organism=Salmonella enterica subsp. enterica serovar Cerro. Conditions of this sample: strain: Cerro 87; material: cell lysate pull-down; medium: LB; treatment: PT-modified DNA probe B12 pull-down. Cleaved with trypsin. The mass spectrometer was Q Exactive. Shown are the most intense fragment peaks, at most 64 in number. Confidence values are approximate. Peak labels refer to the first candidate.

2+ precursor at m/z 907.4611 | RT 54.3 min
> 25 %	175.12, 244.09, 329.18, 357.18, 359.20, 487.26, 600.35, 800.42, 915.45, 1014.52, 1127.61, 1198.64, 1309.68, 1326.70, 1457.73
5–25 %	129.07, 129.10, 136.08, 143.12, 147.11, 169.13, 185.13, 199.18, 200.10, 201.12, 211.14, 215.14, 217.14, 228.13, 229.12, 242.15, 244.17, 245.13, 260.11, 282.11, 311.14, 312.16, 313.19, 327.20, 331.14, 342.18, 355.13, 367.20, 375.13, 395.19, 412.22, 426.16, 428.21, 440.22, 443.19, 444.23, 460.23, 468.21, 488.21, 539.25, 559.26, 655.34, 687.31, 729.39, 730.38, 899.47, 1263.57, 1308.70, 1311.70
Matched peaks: [(129.07, "b2"), (175.12, "y1"), (185.13, "internal AL"), (200.10, "internal QA"), (201.12, "internal DL-CO"), (217.14, "internal LM-CO"), (229.12, "internal DL"), (242.15, "internal LQ"), (244.09, "b3"), (245.13, "internal LM"), (260.11, "internal MQ"), (313.19, "internal QAL"), (329.18, "a4"), (331.14, "internal MQA"), (342.18, "y3-NH3"), (357.18, "b4"), (359.20, "y3"), (444.23, "internal LMQA"), (460.23, "a5"), (487.26, "y4"), (488.21, "b5"), (600.35, "y5"), (655.34, "y12-NH3 2+"), (687.31, "b7"), (729.39, "y6"), (800.42, "y7"), (899.47, "b9"), (915.45, "y8"), (1014.52, "y9"), (1127.61, "y10"), (1198.64, "y11"), (1308.70, "y12-H2O"), (1309.68, "y12-NH3"), (1326.70, "y12"), (1457.73, "y13")]
Leading candidate: GADLMQALVDAELQPSR, probability 99%
Modifications: none
Calculated monoisotopic mass: 1812.9040 Da
Intensity explained: 81%
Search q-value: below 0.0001